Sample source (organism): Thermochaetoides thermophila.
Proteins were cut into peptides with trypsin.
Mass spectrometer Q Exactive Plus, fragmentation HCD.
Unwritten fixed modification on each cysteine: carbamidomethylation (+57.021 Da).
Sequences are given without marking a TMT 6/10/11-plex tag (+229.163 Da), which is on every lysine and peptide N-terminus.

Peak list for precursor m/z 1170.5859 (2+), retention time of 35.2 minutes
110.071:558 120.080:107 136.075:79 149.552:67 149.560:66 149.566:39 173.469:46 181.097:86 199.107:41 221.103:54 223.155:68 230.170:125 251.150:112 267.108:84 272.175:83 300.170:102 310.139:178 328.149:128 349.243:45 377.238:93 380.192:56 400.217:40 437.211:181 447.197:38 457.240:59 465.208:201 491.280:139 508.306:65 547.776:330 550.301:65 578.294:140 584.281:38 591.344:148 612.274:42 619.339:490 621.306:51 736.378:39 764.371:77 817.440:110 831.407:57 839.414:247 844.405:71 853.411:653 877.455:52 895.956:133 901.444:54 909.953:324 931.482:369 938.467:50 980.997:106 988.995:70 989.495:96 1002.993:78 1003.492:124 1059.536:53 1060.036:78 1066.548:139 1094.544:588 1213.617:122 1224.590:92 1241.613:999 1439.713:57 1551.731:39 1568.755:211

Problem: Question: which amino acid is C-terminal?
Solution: Glycine, symbol G.

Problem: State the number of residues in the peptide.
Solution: Its length is 17 residues.

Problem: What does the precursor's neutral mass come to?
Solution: (m/z − 1.00728) × 2 = 2339.157 Da.

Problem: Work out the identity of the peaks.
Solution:
110.071,imm. H
120.080,imm. F
136.075,imm. Y
181.097,int(PT-18)
199.107,int(PT)
223.155,int(HL-28)
230.170,whole tag
251.150,int(HL)
267.108,int(EH)
272.175,int(LW-28)
300.170,int(LW)
310.139,int(PTE-18)
328.149,int(PTE)
349.243,a1
377.238,b1
380.192,int(EHL)
465.208,int(PTEH)
491.280,b2
578.294,int(PTEHL)
591.344,a3
619.339,b3
764.371,int(PTEHLW)
817.440,b5
844.405,b12-18^2+
853.411,b12^2+
909.953,b13^2+
931.482,b6
1002.993,b14^2+
1003.492,b14^2+ M+1
1059.536,b15^2+
1060.036,b15^2+ M+1
1066.548,a7
1094.544,b7
1213.617,a8
1224.590,b8-17
1241.613,b8
1439.713,b10
1551.731,b11-17
1568.755,b11

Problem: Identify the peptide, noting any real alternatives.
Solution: FNQPTNYFPTEHLWIFG
Match confidence: very strong
Other contenders: none

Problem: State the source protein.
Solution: NAD(P)H-dependent D-xylose reductase-like protein (CTHT_0056950, G0SCE7, Chaetomium thermophilum), residues 309 to 325.